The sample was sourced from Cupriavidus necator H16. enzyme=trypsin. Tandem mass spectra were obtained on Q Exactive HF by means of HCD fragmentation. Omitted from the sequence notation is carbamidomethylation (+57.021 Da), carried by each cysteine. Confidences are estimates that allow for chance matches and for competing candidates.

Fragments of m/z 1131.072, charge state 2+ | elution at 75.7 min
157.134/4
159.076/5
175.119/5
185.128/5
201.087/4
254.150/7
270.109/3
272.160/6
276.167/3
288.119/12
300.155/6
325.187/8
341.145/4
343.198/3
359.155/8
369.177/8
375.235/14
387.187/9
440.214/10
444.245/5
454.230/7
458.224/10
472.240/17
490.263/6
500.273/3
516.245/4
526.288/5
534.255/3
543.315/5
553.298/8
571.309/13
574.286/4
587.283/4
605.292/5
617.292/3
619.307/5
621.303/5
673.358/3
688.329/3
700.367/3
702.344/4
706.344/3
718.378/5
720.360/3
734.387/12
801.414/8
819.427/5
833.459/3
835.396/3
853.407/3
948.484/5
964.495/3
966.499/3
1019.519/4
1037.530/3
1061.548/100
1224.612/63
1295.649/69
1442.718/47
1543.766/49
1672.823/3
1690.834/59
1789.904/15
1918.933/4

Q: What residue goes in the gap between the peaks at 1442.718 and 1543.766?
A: Gap of 101.048 observed, consistent with residue mass 101.048 for threonine (T).

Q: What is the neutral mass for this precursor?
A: 2260.129 Da, calculated as (m/z − 1.00728) × 2.

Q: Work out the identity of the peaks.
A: 175.12: y(1) +R; 276.17: y(2) +T; 375.24: y(3) +V; 490.26: y(4) +D; 621.30: y(5) +M; 734.39: y(6) +L; 833.46: y(7) +V; 964.50: y(8) +M; 1061.55: y(9) +P; 1224.61: y(10) +Y; 1295.65: y(11) +A; 1442.72: y(12) +F; 1543.77: y(13) +T; 1690.83: y(14) +F; 1789.90: y(15) +V; 1918.93: y(16) +E; 185.13: b(2) +AL; 272.16: b(3) +S; 343.20: b(4) +A; 472.24: b(5) +E; 571.31: b(6) +V; 718.38: b(7) +F; 819.43: b(8) +T; 966.50: b(9) +F; 1037.53: b(10) +A; 1672.82: y(14)-H2O; 254.15: b(3)-H2O; 325.19: b(4)-H2O; 454.23: b(5)-H2O; 553.30: b(6)-H2O; 700.37: b(7)-H2O; 801.41: b(8)-H2O; 948.48: b(9)-H2O; 1019.52: b(10)-H2O; 157.13: a(2); 444.25: a(5); 543.32: a(6); 159.08: int SA; 201.09: int AE; 270.11: int SAE-H2O; 288.12: int SAE; 300.16: int AEV; 387.19: int SAEV

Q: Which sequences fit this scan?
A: ALSAEVFTFAYPMVLMDVTR [99%]

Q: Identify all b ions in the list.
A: b2, b3, b4, b5, b6, b7, b8, b9 and b10.

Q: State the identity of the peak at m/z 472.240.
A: m/z 472.240 corresponds to b(5), i.e. the first 5 residues (ALSAE), charge 1+.

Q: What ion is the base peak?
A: The peak at m/z 1061.548 comes from y(9), that is, the last 9 residues (PMVLMDVTR), charge 1+.

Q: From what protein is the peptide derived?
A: DUF1254 domain-containing protein (H16_B1582, Q0K0V5), residues 45 to 64.